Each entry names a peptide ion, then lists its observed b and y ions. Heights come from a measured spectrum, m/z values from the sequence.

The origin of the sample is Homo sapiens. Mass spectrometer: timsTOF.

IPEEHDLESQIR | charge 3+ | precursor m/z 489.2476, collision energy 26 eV
- (288.2030,30) (y2)
- (361.1612,47) (b6^2)
- (416.2616,31) (y3)
- (482.2245,47) (b8^2)
- (499.2567,41) (y8^2)
- (503.2936,52) (y4)
- (563.7780,18) (y9^2)
- (628.2993,91) (y10^2)
- (632.3362,29) (y5)
- (676.8257,100) (y11^2)
- (721.3151,34) (b6)
- (745.4203,40) (y6)
- (834.3992,30) (b7)
- (860.4472,20) (y7)
- (997.5062,14) (y8)
- (1050.4739,21) (b9)
- (1126.5487,28) (y9)
- (1255.5913,18) (y10)

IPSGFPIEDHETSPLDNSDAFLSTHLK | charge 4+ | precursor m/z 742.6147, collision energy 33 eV
- (260.1969,87) (y2)
- (355.1976,50) (b4)
- (397.2558,37) (y3)
- (423.2476,78) (y7^2)
- (498.3035,42) (y4)
- (502.2660,65) (b5)
- (516.2797,100) (y9^2)
- (547.2693,47) (b10^2)
- (559.7957,80) (y10^2)
- (585.3355,46) (y5)
- (611.7906,55) (b11^2)
- (616.8171,84) (y11^2)
- (662.3144,49) (b12^2)
- (674.3306,83) (y12^2)
- (698.4196,51) (y6)
- (705.8304,47) (b13^2)
- (712.4028,42) (b7)
- (754.3568,57) (b14^2)
- (779.3990,80) (y14^2)
- (810.8989,39) (b15^2)
- (822.9150,56) (y15^2)
- (841.4454,34) (b8)
- (845.4880,23) (y7)
- (868.4123,65) (b16^2)
- (916.5251,34) (y8)
- (925.4338,56) (b17^2)
- (937.9601,40) (y17^2)
- (956.4724,52) (b9)
- (968.9498,35) (b18^2)
- (1026.4633,57) (b19^2)
- (1031.5520,27) (y9)
- (1061.9818,33) (b20^2)
- (1064.0031,78) (y19^2)
- (1118.5841,31) (y10)
- (1135.5160,35) (b21^2)
- (1232.6270,34) (y11)
- (1233.5928,26) (y22^2)
- (1235.5741,22) (b23^2)
- (1410.6536,18) (b13)

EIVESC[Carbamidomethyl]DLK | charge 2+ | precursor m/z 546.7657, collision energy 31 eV
- (260.1969,20) (y2)
- (342.2024,21) (b3)
- (375.2238,17) (y3)
- (535.2545,31) (y4)
- (558.2770,24) (b5)
- (622.2865,48) (y5)
- (751.3291,100) (y6)
- (833.3345,12) (b7)
- (850.3975,35) (y7)
- (963.4816,11) (y8)

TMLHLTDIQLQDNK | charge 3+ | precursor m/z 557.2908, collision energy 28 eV
- (309.1663,44) (y5^2)
- (373.1956,94) (y6^2)
- (376.1827,45) (y3)
- (406.7022,81) (b7^2)
- (429.7376,51) (y7^2)
- (463.2442,69) (b8^2)
- (483.2384,38) (b4)
- (487.2511,38) (y8^2)
- (504.2412,59) (y4)
- (527.2735,56) (b9^2)
- (583.8156,52) (b10^2)
- (596.3225,39) (b5)
- (617.3253,100) (y5)
- (662.8464,67) (y11^2)
- (697.3702,35) (b6)
- (719.3884,59) (y12^2)
- (745.3839,69) (y6)
- (812.3971,65) (b7)
- (925.4811,21) (b8)
- (1053.5398,44) (b9)

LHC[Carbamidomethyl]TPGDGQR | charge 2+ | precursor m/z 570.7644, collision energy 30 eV
- (251.1503,45) (b2)
- (360.1990,39) (y3)
- (411.1809,39) (b3)
- (475.2260,35) (y4)
- (512.2286,41) (b4)
- (532.2474,68) (y5)
- (629.3002,100) (y6)
- (666.3028,38) (b6)
- (730.3478,58) (y7)
- (781.3298,23) (b7)
- (890.3785,87) (y8)
- (966.4098,15) (b9)
- (1027.4374,34) (y9)

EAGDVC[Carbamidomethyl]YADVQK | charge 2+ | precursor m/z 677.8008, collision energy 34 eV
- (275.1714,14) (y2)
- (373.1354,32) (b4)
- (374.2398,43) (y3)
- (472.2038,9) (b5)
- (489.2668,7) (y4)
- (560.3038,57) (y5)
- (632.2344,24) (b6)
- (723.3672,56) (y6)
- (795.2978,16) (b7)
- (866.3349,9) (b8)
- (883.3978,100) (y7)
- (981.3618,8) (b9)
- (982.4662,23) (y8)
- (1080.4303,7) (b10)
- (1097.4932,8) (y9)
- (1154.5146,27) (y10)
- (1208.4889,8) (b11)
- (1225.5518,12) (y11)

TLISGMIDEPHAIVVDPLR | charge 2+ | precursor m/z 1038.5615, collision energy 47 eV
- (385.2558,100) (y3)
- (472.2766,52) (b5)
- (500.2827,84) (y4)
- (599.3511,37) (y5)
- (603.3171,90) (b6)
- (698.4196,54) (y6)
- (716.4011,81) (b7)
- (811.5036,47) (y7)
- (831.4280,32) (b8)
- (960.4706,28) (b9)
- (1116.6525,29) (y10)
- (1194.5824,43) (b11)
- (1245.6949,82) (y11)
- (1265.6195,62) (b12)
- (1360.7219,79) (y12)
- (1378.7035,41) (b13)
- (1473.8060,69) (y13)
- (1691.8673,59) (b16)

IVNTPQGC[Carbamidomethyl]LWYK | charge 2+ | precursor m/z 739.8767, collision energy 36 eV
- (213.1598,20) (b2)
- (310.1761,50) (y2)
- (327.2027,34) (b3)
- (428.2504,18) (b4)
- (496.2554,50) (y3)
- (525.3031,15) (b5)
- (609.3395,24) (y4)
- (653.3617,41) (b6)
- (769.3702,35) (y5)
- (826.3916,30) (y6)
- (870.4138,32) (b8)
- (954.4502,25) (y7)
- (983.4979,12) (b9)
- (1051.5029,100) (y8)
- (1152.5507,13) (y9)
- (1266.5936,24) (y10)
- (1332.6405,10) (b11)
- (1365.6620,12) (y11)

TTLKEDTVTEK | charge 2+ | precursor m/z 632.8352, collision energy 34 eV
- (316.1867,57) (b3)
- (377.2031,77) (y3)
- (444.2816,58) (b4)
- (476.2715,62) (y4)
- (573.3243,32) (b5)
- (577.3192,35) (y5)
- (688.3512,67) (b6)
- (692.3461,43) (y6)
- (789.3989,36) (b7)
- (821.3887,100) (y7)
- (888.4673,26) (b8)
- (949.4836,25) (y8)
- (989.5150,28) (b9)
- (1062.5677,74) (y9)
- (1118.5576,29) (b10)
- (1163.6154,28) (y10)

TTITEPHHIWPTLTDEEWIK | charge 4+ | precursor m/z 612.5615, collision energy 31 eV
- (316.1867,64) (b3)
- (417.2344,52) (b4)
- (446.2762,42) (y3)
- (460.7216,58) (y7^2)
- (546.2770,32) (b5)
- (575.3188,100) (y4)
- (608.8091,42) (b10^2)
- (616.3139,79) (y10^2)
- (657.3355,50) (b11^2)
- (704.3614,25) (y5)
- (707.8593,55) (b12^2)
- (709.3535,72) (y11^2)
- (764.4014,44) (b13^2)
- (780.3887,58) (b7)
- (819.3883,26) (y6)
- (920.4360,25) (y7)
- (951.4809,34) (y15^2)
- (1001.4813,47) (b17^2)
- (1030.5316,24) (b9)
- (1033.5200,23) (y8)
- (1066.5260,42) (y17^2)
- (1134.5677,31) (y9)
- (1216.6110,32) (b10)
- (1231.6205,36) (y10)
- (1313.6637,21) (b11)

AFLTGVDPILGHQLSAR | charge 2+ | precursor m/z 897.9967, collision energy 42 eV
- (332.1969,67) (b3)
- (574.3307,100) (y5)
- (589.3344,65) (b6)
- (704.3614,33) (b7)
- (768.4111,24) (y7)
- (914.4982,38) (b9)
- (994.5792,23) (y9)
- (1091.6320,68) (y10)
- (1206.6589,18) (y11)
- (1576.8806,22) (y15)

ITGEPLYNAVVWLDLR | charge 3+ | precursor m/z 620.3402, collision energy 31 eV
- (272.1605,22) (b3)
- (288.2030,16) (y2)
- (401.2031,24) (b4)
- (403.2299,18) (y3)
- (516.3140,24) (y4)
- (611.3399,24) (b6)
- (702.3933,34) (y5)
- (729.9088,30) (y12^2)
- (774.4033,16) (b7)
- (801.4617,100) (y6)
- (888.4462,10) (b8)
- (900.5302,23) (y7)
- (959.4833,26) (b9)
- (971.5673,9) (y8)
- (1058.5516,18) (b10)
- (1085.6102,19) (y9)
- (1157.6201,21) (b11)
- (1248.6736,15) (y10)

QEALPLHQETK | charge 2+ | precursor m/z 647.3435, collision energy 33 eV
- (248.1605,38) (y2)
- (258.1085,16) (b2)
- (329.1456,23) (b3)
- (505.2617,10) (y4)
- (642.3206,20) (y5)
- (652.3665,50) (b6)
- (755.4046,31) (y6)
- (789.4254,28) (b7)
- (852.4574,100) (y7)
- (965.5414,59) (y8)
- (1036.5786,37) (y9)